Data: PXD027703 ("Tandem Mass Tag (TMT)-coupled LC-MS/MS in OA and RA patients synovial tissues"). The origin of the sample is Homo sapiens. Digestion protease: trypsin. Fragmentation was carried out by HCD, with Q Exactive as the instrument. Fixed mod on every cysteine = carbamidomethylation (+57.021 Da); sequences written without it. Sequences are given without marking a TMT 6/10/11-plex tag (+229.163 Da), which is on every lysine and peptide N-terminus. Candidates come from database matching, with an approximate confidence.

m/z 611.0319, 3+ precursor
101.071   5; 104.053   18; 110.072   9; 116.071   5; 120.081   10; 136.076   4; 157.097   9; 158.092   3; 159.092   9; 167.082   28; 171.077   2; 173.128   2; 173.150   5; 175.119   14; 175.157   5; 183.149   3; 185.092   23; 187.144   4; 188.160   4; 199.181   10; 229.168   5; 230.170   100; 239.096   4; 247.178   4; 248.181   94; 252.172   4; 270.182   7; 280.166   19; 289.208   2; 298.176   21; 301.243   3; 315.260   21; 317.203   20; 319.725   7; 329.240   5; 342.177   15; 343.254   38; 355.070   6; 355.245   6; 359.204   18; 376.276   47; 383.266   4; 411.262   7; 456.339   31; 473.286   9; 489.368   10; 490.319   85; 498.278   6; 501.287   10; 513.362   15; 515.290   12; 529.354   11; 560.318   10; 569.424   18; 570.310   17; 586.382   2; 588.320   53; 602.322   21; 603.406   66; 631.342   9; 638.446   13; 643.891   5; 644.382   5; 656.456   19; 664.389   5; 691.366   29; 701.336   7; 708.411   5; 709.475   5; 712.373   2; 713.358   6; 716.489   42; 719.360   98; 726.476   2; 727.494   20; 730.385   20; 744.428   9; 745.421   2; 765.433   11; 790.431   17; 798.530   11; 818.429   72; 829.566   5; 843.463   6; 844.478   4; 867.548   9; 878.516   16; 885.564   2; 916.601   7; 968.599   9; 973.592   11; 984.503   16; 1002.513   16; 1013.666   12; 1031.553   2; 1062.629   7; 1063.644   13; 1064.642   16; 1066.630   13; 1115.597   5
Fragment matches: y1 +K (376.276), y2 +N (490.319), y3 +I (603.406), y4 +L (716.489), y5 +I (829.566), y6 +S (916.601), b1 +S (317.203), b3 +PS (501.287), b4 +S (588.320), b5 +M (719.360), b6 +V (818.429), b8 +PS (1002.513), b9 +I (1115.597), y3-NH3 (586.382), b4-H2O (570.310), b8-H2O (984.503), a1 (289.208), a5 (691.366), a6 (790.431), int. PSI-H2O (280.166), int. PSI (298.176), int. PSIL (411.262), imm(M) (104.053), whole tag (230.170)
Proposed peptide: SPSSMVPSILINK (confidence 0.99)
PTMs: only the fixed ones
Molecular formula: C76[13C]8H145N17[15N]2O23S
Intensity explained: 49%
Cleavages seen: 11 of 12
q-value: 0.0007
From protein: Glutathione hydrolase 5 proenzyme (GGT5, P36269)
Protein positions: 467-479
Protein's organism: Homo sapiens
Residues the ladder does not order: P2-S3